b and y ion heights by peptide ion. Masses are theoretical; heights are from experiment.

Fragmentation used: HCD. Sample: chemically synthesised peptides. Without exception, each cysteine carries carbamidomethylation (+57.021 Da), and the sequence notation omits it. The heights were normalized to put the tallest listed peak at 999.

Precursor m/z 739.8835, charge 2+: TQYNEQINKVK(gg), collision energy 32
230.114 999 <b2>
261.156 579 <y1>
360.224 300 <y2>
393.177 150 <b3>
488.319 290 <y3>
507.220 50 <b4>
602.362 519 <y4>
625.330 10 <y9^2+>
636.262 90 <b5>
689.360 20 <y10^2+>
715.446 240 <y5>
764.321 30 <b6>
843.505 150 <y6>
877.405 50 <b7>
972.547 210 <y7>
1086.590 290 <y8>
1119.543 20 <b9>
1218.611 90 <b10>
1249.654 410 <y9>

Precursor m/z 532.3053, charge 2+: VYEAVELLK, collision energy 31
147.113 110 <y1>
260.197 60 <y2>
263.139 290 <b2>
373.281 110 <y3>
392.182 50 <b3>
401.239 10 <y7^2+>
463.219 30 <b4>
482.771 40 <y8^2+>
502.324 120 <y4>
601.392 120 <y5>
672.429 380 <y6>
801.472 999 <y7>
964.535 430 <y8>

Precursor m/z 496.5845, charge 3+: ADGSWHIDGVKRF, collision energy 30
187.071 290 <b2>
244.093 40 <b3>
303.690 170 <y5^2+>
322.187 50 <y2>
361.203 30 <y6^2+>
417.745 40 <y7^2+>
450.282 90 <y3>
486.275 420 <y8^2+>
579.314 260 <y9^2+>
606.372 170 <y5>
622.830 100 <y10^2+>
651.341 999 <y11^2+>
708.855 709 <y12^2+>
721.399 260 <y6>
834.483 230 <y7>
882.374 30 <b8>
971.542 90 <y8>

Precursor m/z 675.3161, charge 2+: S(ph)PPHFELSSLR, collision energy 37
175.119 999 <y1>
288.203 70 <y2>
462.267 80 <y4>
494.764 110 <y8^2+>
543.291 50 <y9^2+>
575.351 110 <y5>
591.817 120 <y10^2+>
704.394 170 <y6>
851.462 400 <y7>
988.521 579 <y8>
1085.574 240 <y9>

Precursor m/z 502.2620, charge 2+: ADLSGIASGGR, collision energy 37
175.119 100 <y1>
187.071 180 <b2>
232.140 10 <y2>
289.162 90 <y3>
300.155 80 <b3>
376.194 250 <y4>
387.187 30 <b4>
444.209 40 <b5>
447.231 759 <y5>
560.315 190 <y6>
617.337 769 <y7>
704.369 999 <y8>
817.453 130 <y9>
932.480 30 <y10>

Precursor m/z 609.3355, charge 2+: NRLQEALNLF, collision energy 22
166.086 120 <y1>
271.151 30 <b2>
279.170 250 <y2>
356.690 60 <b6^2+>
384.235 30 <b3>
393.213 90 <y3>
413.233 160 <b7^2+>
470.254 689 <b8^2+>
506.297 30 <y4>
512.294 100 <b4>
526.796 999 <b9^2+>
577.334 10 <y5>
641.337 90 <b5>
706.377 20 <y6>
712.374 190 <b6>
825.458 290 <b7>
939.501 559 <b8>
1052.585 100 <b9>

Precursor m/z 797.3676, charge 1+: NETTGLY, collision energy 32
182.081 180 <y1>
244.093 999 <b2>
295.165 210 <y2>
345.140 330 <b3>
352.187 80 <y3>
446.188 30 <b4>
453.234 90 <y4>
503.210 150 <b5>
616.294 120 <b6>

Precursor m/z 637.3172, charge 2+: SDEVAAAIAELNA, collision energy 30
203.066 539 <b2>
204.098 859 <y2>
317.182 320 <y3>
332.109 999 <b3>
431.177 360 <b4>
502.214 370 <b5>
573.251 290 <b6>
644.289 849 <b7>
757.373 390 <b8>
828.410 310 <b9>
1071.568 290 <y11>

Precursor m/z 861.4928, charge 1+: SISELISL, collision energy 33
201.123 480 <b2>
219.134 160 <y2>
288.155 240 <b3>
332.218 27 <y3>
417.198 999 <b4>
445.302 40 <y4>
530.282 546 <b5>
643.366 80 <b6>

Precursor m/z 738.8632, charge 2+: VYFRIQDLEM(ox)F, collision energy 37
166.086 100 <y1>
263.139 120 <b2>
313.122 210 <y2>
410.207 10 <b3>
461.743 30 <b7^2+>
566.309 190 <b4>
679.393 50 <b5>
807.451 110 <b6>
922.478 999 <b7>
1035.562 160 <b8>
1164.605 320 <b9>
1214.587 20 <y9>

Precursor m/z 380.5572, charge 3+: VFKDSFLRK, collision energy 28
147.113 589 <y1>
208.653 20 <y3^2+>
247.144 30 <b2>
282.187 30 <y4^2+>
303.214 40 <y2>
325.703 80 <y5^2+>
375.239 20 <b3>
383.216 130 <y6^2+>
416.298 190 <y3>
447.264 579 <y7^2+>
490.266 50 <b4>
497.279 20 <b8^2+>
520.798 739 <y8^2+>
563.366 80 <y4>
650.398 320 <y5>
765.425 999 <y6>
893.520 50 <y7>